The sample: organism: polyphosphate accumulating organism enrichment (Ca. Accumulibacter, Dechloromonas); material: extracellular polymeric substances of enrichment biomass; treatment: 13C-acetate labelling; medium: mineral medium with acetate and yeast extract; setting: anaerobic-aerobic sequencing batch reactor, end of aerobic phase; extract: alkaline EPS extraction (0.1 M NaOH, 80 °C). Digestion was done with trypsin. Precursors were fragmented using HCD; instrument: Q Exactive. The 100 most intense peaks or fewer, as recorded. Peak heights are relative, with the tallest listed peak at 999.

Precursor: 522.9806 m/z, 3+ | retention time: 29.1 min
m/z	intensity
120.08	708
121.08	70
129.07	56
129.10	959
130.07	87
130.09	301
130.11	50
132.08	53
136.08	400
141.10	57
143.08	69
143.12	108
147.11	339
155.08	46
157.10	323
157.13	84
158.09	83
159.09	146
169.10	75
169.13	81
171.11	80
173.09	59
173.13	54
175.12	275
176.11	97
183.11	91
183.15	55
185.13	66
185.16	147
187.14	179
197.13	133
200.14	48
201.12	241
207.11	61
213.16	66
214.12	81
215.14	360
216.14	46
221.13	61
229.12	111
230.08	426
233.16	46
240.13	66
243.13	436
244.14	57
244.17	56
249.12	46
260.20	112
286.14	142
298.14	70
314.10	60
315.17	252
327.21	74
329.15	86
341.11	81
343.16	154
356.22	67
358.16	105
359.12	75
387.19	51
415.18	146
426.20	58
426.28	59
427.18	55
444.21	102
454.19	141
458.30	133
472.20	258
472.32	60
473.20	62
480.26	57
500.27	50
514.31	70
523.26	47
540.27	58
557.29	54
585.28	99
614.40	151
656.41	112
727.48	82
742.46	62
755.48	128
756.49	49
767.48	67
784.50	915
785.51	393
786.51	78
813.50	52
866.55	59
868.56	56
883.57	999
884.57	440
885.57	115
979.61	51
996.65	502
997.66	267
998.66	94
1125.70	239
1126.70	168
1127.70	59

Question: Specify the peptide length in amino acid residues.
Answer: It has 15 residues.

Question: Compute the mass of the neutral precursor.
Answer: That works out to 1565.920 Da: (m/z − 1.00728) × 3.

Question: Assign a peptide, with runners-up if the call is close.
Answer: {"VGGDLEIVGIRPTLK": "firm"}

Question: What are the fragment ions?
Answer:
129.10,a2
130.09,y1-NH3
130.11,a2 iso1
147.11,y1
157.10,b2
214.12,b3
230.08,int. GGD
260.20,y2
286.14,int. GDL
327.21,int. GIR
329.15,b4
343.16,int. GGDL
356.22,int. LEI
358.16,int. DLE
415.18,int. GDLE
426.28,int. VGIR
458.30,y4
614.40,y5
727.48,y6
767.48,y7-NH3
784.50,y7
785.51,y7 iso1
786.51,y7 iso2
866.55,y8-NH3
883.57,y8
884.57,y8 iso1
885.57,y8 iso2
996.65,y9
997.66,y9 iso1
998.66,y9 iso2
1125.70,y10
1126.70,y10 iso1
1127.70,y10 iso2

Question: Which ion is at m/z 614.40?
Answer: For m/z 614.40, the assignment is y5: the last 5 residues (RPTLK), charge 1+.

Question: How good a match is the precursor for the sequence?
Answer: The calculated m/z comes out at 522.9786, for an error of +3.7 ppm.